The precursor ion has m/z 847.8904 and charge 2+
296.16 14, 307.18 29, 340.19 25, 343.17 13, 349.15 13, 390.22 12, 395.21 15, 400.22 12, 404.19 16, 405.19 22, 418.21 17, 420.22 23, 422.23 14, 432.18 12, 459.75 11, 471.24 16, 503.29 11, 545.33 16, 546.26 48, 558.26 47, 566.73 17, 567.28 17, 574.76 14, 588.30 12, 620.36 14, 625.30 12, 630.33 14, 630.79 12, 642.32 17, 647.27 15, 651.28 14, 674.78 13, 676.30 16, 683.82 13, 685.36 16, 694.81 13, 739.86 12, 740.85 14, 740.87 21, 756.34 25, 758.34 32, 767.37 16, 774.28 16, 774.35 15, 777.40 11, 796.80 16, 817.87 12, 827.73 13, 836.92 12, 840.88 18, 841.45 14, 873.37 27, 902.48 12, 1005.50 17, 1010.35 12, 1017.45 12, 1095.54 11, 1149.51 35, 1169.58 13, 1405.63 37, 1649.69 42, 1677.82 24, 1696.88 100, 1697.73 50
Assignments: 558.26 [y4] | 758.34 [y6] | 873.37 [y7] | 1149.51 [y9] | 1405.63 [y11] | 418.21 [b4] | 546.26 [b5] | 694.81 [y11-17^2+] | 642.32 [b6-17] | 404.19 [FQQ internal]
Putative peptide: AAFQQIYDAEYGYR
Confidence: 0.99
Modifications: none; Chemical formula: C78H107N19O24; Matched intensity: 23%; Backbone bonds with an ion: 6 of 13; Taxon: Akkermansia muciniphila; Observed mass: 1693.766 Da; Specificity: one end was not made by the enzyme

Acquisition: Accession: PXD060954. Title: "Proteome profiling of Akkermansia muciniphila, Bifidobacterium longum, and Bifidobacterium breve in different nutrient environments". The sample is from Akkermansia muciniphila ATCC BAA-835. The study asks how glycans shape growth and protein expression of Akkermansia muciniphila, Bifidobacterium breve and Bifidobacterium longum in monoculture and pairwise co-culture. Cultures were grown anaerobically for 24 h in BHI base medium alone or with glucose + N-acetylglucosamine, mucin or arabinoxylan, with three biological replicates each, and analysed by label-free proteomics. Experimental condition: strain: ATCC BAA-835; treatment: monoculture; medium: BHI base medium; material: cell pellet; time: 24 h. Protease used: trypsin. Acquisition was done on timsTOF Pro.